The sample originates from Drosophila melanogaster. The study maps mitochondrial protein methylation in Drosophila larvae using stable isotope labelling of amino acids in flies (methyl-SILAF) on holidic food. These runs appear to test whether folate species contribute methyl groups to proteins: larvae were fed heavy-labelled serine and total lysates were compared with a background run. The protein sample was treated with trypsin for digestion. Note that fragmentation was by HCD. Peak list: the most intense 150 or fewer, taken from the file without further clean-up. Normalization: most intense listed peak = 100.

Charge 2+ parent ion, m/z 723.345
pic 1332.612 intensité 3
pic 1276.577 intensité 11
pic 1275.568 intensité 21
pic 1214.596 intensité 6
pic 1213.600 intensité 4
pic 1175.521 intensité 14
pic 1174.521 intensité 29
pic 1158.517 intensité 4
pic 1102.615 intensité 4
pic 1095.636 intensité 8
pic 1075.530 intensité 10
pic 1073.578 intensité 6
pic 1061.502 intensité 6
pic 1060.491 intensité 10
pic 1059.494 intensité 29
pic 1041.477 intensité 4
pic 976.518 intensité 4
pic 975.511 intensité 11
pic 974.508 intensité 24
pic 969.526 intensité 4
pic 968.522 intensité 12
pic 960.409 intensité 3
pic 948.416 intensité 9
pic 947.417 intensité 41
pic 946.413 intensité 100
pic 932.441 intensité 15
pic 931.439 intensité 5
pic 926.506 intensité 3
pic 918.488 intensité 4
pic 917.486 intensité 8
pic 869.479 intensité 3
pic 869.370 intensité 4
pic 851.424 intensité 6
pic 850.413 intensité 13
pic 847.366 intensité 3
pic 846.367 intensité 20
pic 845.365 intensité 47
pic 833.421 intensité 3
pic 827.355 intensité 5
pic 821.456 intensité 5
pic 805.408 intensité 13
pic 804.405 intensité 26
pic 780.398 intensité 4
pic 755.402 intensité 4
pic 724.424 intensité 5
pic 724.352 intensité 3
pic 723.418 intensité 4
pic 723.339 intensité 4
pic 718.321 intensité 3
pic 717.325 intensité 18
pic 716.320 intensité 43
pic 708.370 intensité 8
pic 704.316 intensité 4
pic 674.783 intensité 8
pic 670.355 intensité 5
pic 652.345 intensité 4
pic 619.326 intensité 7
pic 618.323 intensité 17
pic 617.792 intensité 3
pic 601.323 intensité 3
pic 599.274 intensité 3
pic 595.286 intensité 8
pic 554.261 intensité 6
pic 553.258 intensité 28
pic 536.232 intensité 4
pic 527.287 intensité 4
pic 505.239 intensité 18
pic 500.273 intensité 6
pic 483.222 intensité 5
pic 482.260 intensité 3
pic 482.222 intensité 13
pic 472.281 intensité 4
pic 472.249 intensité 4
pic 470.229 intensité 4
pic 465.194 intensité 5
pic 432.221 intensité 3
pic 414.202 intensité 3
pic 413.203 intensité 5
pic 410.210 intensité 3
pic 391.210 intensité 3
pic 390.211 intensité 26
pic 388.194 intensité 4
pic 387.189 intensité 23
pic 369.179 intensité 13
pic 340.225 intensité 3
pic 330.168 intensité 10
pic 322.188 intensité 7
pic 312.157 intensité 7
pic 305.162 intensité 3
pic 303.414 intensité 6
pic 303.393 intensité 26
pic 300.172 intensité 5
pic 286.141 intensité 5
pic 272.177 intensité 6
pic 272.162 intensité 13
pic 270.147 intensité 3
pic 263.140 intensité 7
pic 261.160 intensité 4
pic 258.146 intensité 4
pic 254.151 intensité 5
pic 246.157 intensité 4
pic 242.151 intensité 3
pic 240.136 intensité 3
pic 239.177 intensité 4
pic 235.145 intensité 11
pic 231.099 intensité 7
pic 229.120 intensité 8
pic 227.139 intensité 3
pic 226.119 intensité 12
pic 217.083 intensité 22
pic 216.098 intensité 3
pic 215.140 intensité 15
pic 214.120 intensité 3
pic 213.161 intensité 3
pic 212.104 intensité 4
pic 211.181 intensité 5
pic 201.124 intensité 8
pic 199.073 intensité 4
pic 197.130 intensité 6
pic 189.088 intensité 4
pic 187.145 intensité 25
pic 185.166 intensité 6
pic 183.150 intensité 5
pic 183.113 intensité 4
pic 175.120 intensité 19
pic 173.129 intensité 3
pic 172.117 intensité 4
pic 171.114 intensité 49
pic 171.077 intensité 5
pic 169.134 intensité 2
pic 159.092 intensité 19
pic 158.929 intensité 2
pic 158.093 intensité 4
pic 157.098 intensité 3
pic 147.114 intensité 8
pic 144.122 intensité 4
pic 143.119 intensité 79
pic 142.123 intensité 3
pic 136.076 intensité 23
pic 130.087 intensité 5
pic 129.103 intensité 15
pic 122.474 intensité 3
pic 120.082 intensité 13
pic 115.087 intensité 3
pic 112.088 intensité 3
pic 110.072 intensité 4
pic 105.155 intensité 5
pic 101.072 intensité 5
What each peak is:
175.12 y1 +R
322.19 y2 +F
482.22 y3 +C(cam)
553.26 y4 +A
716.32 y5 +Y
845.37 y6 +E
946.41 y7 +T
1059.49 y8 +L
1174.52 y9 +D
1275.57 y10 +T
171.11 b2 +GI
272.16 b3 +T
387.19 b4 +D
500.27 b5 +L
601.32 b6 +T
158.09 y1-NH3
305.16 y2-NH3
465.19 y3-NH3
536.23 y4-NH3
827.36 y6-H2O
254.15 b3-H2O
369.18 b4-H2O
482.26 b5-H2O
143.12 a2
472.28 a5
723.34 precursor(2+)
187.15 int IT-CO
189.09 int TD-CO
197.13 int IT-H2O
199.07 int TD-H2O
201.12 int DL-CO
215.14 int IT
217.08 int TD
229.12 int DL
231.10 int TE
312.16 int ITD-H2O
330.17 int ITD
112.09 R-NH3 immonium
120.08 F immonium
136.08 Y immonium
144.12 a2 iso1
172.12 b2 iso1
388.19 b4 iso1
483.22 y3 iso1
554.26 y4 iso1
717.33 y5 iso1
846.37 y6 iso1
847.37 y6 iso2
947.42 y7 iso1
948.42 y7 iso2
1060.49 y8 iso1
1061.50 y8 iso2
1175.52 y9 iso1
1276.58 y10 iso1
Putative peptide: GITDLTEYAC(cam)FR
Reliability: 99%
Modifications: carbamidomethylation on C10
Bonds covered: 10 of 11
Source protein: Hydroxysteroid dehydrogenase-like protein 2 (Hsdl2, Q9VB10)
Position in protein: 254-265
Observed mass: 1444.675 Da
Order taken from the database: G1-I2